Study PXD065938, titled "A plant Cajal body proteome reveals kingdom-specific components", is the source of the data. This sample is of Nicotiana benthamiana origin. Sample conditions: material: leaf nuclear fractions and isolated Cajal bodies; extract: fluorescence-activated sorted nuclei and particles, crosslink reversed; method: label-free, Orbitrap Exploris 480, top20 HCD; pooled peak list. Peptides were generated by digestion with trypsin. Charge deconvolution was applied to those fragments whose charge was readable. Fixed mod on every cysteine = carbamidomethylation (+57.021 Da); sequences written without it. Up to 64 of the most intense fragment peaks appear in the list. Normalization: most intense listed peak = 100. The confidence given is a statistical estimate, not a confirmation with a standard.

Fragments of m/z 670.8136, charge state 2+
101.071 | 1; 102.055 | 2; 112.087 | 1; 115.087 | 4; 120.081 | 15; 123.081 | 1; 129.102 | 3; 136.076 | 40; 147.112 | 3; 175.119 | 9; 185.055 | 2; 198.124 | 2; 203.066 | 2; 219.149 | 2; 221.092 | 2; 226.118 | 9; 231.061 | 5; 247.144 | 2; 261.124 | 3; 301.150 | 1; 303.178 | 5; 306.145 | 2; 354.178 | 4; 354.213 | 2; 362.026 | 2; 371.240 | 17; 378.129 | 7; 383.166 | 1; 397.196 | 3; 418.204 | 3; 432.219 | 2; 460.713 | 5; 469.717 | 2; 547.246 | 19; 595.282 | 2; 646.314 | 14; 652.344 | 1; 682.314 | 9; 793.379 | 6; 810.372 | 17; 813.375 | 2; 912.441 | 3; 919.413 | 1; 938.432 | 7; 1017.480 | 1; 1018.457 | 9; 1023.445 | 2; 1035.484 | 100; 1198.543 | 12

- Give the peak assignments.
  1035.48,y8
136.08,imm. Y
810.37,y6
1198.54,y9
1018.46,y8-NH3
175.12,y1
682.31,y5
226.12,int(PQ)
938.43,y7
460.71,y7-H2O++
303.18,y2
354.18,int(PQQ)
115.09,a2
261.12,int(YP)
432.22,y3
595.28,y4
306.15,b3
198.12,int(PQ-CO)
469.72,y7++
102.06,imm. E
1017.48,y8-H2O
101.07,imm. Q
112.09,imm. R-NH3

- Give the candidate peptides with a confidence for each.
  AAYPQQSYEQR
Chance of being right: 99%
Not ruled out: none

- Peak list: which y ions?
  y1, y2, y3, y4, y5, y6, y7, y8 and y9.

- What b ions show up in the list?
  b3.

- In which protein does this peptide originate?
  FRIGIDA-like protein (LOC104241421, A0A1U7Y5Z1, Nicotiana sylvestris), residues 538 to 548 (other genes whose proteins hold it: 2).